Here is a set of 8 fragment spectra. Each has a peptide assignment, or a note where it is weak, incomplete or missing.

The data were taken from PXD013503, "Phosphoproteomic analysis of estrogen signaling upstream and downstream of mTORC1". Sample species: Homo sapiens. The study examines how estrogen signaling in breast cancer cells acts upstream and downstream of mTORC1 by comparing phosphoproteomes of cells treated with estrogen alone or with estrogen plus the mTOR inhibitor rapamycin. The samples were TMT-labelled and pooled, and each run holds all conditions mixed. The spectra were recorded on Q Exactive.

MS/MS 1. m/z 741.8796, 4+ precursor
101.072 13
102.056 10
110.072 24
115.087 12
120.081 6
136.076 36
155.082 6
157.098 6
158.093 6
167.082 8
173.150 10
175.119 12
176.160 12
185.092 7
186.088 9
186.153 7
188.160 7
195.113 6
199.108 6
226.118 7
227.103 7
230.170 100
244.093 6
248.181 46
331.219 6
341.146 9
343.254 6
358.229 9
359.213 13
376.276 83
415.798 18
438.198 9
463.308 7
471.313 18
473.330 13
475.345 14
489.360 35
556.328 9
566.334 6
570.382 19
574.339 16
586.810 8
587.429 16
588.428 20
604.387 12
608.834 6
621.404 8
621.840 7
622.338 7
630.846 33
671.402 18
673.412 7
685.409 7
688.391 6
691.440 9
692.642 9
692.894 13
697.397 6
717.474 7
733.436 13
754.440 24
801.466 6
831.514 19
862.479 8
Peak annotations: no ion series assigned
First choice: unidentified

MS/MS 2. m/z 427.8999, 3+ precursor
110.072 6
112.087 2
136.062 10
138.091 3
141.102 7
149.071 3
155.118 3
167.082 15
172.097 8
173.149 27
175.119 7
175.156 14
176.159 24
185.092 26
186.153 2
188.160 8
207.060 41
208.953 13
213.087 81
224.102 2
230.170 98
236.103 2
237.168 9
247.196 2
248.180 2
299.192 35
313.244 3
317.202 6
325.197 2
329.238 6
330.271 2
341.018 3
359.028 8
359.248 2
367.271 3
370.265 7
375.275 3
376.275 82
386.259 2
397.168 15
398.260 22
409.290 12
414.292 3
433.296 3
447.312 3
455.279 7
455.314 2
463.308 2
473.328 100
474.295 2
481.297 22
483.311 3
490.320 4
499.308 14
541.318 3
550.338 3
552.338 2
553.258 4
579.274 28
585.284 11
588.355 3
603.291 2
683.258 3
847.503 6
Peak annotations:
y2	473.33
cleaved tag	230.17
y1	376.28
b3-H2O	579.27
b2-H3PO4	398.26
b1	397.17
b3-H3PO4	499.31
y2++	237.17
y3	588.36
y2-H2O	455.31
y1-NH3	359.25
First choice: (+229.16)-S(+79.97)VTPDPK(+229.16) - favoured; or (+229.16)-SVT(+79.97)PDPK(+229.16) - outside chance

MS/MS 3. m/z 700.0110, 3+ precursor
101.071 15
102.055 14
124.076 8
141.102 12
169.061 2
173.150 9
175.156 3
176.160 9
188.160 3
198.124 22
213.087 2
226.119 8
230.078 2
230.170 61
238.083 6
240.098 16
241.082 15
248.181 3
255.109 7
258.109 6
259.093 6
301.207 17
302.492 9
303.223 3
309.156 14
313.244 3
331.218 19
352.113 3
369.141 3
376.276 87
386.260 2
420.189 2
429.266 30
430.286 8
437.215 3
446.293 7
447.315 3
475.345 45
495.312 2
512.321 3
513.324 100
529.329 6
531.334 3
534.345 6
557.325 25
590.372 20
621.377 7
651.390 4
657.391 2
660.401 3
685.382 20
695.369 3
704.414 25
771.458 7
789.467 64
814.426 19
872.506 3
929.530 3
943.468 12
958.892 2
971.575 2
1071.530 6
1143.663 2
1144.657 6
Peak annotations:
y1	376.28
cleaved tag	230.17
y2	475.35
b2	429.27
b3	557.33
y4	704.41
y3	590.37
b4	685.38
b5	814.43
b1	301.21
Q immonium	101.07
E immonium	102.06
b6	943.47
a3	529.33
b7	1071.53
y7-H3PO4	929.53
y6-H3PO4	872.51
a4	657.39
First choice: (+229.16)-AQQQEEQGS(+79.97)VNDVK(+229.16) - secure

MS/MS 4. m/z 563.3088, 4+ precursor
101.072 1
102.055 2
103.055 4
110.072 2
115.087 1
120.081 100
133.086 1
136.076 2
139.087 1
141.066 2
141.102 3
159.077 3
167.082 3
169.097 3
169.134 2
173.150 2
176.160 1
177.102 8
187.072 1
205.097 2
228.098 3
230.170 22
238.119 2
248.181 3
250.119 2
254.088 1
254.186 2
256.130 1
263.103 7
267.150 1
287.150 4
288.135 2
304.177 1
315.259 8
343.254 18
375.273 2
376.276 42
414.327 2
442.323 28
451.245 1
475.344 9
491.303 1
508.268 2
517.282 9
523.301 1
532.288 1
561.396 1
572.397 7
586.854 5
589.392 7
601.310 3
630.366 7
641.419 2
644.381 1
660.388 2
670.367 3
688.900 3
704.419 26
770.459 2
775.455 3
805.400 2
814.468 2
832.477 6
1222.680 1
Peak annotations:
F immonium	120.08
y1	376.28
b2	442.32
b4	704.42
cleaved tag	230.17
b1	343.25
y2	475.34
int. GF-CO	177.10
a1	315.26
int. FD	263.10
y3	572.40
b3	589.39
b6	832.48
y8-H3PO4++	586.85
int. DA-CO	159.08
b5	775.46
y10-H3PO4++	688.90
E immonium	102.06
a2	414.33
y5-H3PO4	770.46
b6-H2O	814.47
y9-H3PO4++	660.39
int. GF	205.10
y4-H3PO4	641.42
int. GFFR	508.27
int. DA	187.07
int. FR	304.18
int. FRVE	532.29
a3	561.40
int. FFR	451.25
First choice: (+229.16)-IVFDAGFFRVES(+79.97)PVK(+229.16) isolated at M+1 - secure

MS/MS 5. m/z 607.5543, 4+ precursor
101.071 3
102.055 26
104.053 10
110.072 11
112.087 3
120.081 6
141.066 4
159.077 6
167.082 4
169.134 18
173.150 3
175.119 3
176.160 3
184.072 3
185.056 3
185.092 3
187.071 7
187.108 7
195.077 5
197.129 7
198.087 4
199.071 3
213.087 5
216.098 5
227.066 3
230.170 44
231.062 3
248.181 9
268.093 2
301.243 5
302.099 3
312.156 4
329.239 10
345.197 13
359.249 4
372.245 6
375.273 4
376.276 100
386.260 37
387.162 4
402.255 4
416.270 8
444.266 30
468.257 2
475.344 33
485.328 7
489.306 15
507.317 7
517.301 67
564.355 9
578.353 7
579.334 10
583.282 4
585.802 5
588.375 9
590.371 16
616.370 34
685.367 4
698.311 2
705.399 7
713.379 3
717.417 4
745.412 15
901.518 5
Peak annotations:
y1	376.28
b3	517.30
cleaved tag	230.17
b2	386.26
b4	616.37
y2	475.34
E immonium	102.06
int. PV-CO	169.13
y3	590.37
b5	745.41
a3	489.31
M immonium	104.05
b1	329.24
a4	588.38
y4	705.40
int. PV	197.13
a1	301.24
y6	901.52
int. TN	216.10
a5	717.42
int. TN-H2O	198.09
y10-H3PO4++	685.37
int. PVD	312.16
y1-NH3	359.25
int. DD	231.06
Q immonium	101.07
R-NH3 immonium	112.09
int. DRPV	468.26
First choice: (+229.16)-VGMVETNS(+79.97)QDRPVDDVK(+229.16) - probable; or (+229.16)-VGMVET(+79.97)NSQDRPVDDVK(+229.16) - outside chance

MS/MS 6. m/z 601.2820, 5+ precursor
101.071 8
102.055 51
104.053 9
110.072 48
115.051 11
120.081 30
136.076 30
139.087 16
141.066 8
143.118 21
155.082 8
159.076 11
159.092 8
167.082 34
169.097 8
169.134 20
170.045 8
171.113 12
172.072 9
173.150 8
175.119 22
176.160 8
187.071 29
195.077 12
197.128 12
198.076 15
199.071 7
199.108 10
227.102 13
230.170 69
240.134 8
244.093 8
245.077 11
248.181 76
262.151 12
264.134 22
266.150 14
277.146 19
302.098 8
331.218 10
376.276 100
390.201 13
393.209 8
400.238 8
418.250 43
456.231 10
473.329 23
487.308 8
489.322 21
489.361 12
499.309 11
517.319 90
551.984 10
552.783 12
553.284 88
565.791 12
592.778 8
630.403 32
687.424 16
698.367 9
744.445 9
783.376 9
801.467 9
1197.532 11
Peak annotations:
b3	517.32
y5	553.28
cleaved tag	230.17
E immonium	102.06
H immonium	110.07
b2	418.25
b4	630.40
y1	175.12
a3	489.32
y5++	277.15
b5	687.42
y2	262.15
y11	1197.53
b3-H2O	499.31
b1	331.22
y4	456.23
b6	744.45
M immonium	104.05
y7	783.38
int. GGG	172.07
b7	801.47
int. GGE	244.09
b2-H2O	400.24
int. GED	302.10
First choice: (+229.16)-TSVLGGGEDGIEPVS(+79.97)PPEGMTEPGHSR isolated at M+1 - secure

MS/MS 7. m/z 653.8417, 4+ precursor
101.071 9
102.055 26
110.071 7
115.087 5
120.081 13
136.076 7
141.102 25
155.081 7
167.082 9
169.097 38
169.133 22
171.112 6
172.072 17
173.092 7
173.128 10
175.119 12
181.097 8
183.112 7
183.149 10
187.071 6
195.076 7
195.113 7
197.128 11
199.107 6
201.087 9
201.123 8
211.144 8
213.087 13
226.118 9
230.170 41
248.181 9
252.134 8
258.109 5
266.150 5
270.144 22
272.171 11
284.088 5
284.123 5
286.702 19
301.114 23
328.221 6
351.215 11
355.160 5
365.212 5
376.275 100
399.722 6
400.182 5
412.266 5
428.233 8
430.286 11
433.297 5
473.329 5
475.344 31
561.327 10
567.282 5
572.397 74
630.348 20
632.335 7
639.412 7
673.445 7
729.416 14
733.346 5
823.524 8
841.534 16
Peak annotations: no ion series assigned
First choice: none found

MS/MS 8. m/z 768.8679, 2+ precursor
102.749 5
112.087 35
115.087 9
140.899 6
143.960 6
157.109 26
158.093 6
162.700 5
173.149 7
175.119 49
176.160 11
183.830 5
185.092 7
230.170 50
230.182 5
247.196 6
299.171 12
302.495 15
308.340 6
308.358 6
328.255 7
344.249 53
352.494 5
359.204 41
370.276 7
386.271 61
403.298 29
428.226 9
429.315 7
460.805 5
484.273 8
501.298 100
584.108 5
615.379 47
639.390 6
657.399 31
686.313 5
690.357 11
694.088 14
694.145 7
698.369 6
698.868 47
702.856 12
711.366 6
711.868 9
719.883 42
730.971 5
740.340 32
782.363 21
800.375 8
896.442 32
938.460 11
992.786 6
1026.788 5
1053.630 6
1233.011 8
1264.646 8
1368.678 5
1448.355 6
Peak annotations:
b2	501.30
b1	386.27
cleaved tag	230.17
y1	175.12
precursor-H3PO4++	719.88
y3	359.20
R-NH3 immonium	112.09
b3	657.40
y1-H2O	157.11
y7-H3PO4	782.36
y8-H3PO4	938.46
y4-H3PO4	428.23
b9-H3PO4	1264.65
b2-NH3	484.27
y1-NH3	158.09
b3-H2O	639.39
First choice: (+229.16)-RDRPPC(+57.02)S(+79.97)PSR - probable